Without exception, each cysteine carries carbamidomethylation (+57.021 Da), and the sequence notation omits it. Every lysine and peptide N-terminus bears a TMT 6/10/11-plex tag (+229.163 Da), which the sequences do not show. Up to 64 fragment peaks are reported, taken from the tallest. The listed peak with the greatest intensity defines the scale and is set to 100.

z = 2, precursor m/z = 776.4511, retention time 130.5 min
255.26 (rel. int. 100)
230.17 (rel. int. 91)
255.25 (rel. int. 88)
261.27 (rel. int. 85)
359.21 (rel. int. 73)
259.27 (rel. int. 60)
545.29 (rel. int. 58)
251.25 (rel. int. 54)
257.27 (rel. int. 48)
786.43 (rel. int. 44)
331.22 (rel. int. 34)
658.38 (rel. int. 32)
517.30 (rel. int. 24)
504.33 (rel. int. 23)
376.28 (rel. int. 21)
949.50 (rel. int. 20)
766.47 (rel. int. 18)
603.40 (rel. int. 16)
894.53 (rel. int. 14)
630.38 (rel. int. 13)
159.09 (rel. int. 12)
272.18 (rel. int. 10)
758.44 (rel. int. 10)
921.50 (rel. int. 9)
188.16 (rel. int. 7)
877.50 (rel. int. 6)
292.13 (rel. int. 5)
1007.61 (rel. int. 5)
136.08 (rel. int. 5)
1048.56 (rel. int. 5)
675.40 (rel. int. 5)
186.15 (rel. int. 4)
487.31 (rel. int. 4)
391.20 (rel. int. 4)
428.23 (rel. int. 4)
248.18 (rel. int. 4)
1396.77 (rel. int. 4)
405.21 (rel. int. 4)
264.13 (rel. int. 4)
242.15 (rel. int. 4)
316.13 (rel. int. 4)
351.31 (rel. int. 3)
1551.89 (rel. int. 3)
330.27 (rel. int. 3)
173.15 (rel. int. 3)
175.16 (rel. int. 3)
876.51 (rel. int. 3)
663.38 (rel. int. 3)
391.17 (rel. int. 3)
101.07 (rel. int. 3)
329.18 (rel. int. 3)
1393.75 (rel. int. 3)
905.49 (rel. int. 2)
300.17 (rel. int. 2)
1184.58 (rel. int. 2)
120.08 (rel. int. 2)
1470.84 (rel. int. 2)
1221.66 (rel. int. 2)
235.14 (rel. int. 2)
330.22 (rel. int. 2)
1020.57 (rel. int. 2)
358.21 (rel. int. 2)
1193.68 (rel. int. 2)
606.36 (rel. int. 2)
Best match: EWIQYVQK (very high, 99%)
Mass error: +0.9 ppm
Bond coverage: 7 of 7
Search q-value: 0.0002
Protein: Reticulocalbin-3 (MGAL_10B092212B, A0A8B6GTW9)
Precursor neutral mass: 1550.888 Da
Stretches of unproven order: none
Assignments: Imm-Q (101.07) | Imm-Y (136.08) | Imm-W (159.09) | intact tag (230.17) | a1 (331.22) | b1 (359.21) | y1 (376.28) | internal QYV (391.20) | internal IQY (405.21) | internal WIQ (428.23) | y2-NH3 (487.31) | y2 (504.33) | a2 (517.30) | b2 (545.29) | y3 (603.40) | a3 (630.38) | b3 (658.38) | a4 (758.44) | y4 (766.47) | b4 (786.43) | y5-NH3 (877.50) | y5 (894.53) | a5 (921.50) | b5 (949.50) | y6 (1007.61) | a6 (1020.57) | b6 (1048.56) | y7 (1193.68) | precursor (1551.89)

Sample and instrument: In terms of species, the sample is from Mytilus galloprovincialis. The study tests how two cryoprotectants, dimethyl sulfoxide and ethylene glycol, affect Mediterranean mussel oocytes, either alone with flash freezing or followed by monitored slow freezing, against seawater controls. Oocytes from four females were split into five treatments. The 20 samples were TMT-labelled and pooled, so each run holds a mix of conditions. Peptides were generated by digestion with trypsin. Instrument = LTQ Orbitrap Elite.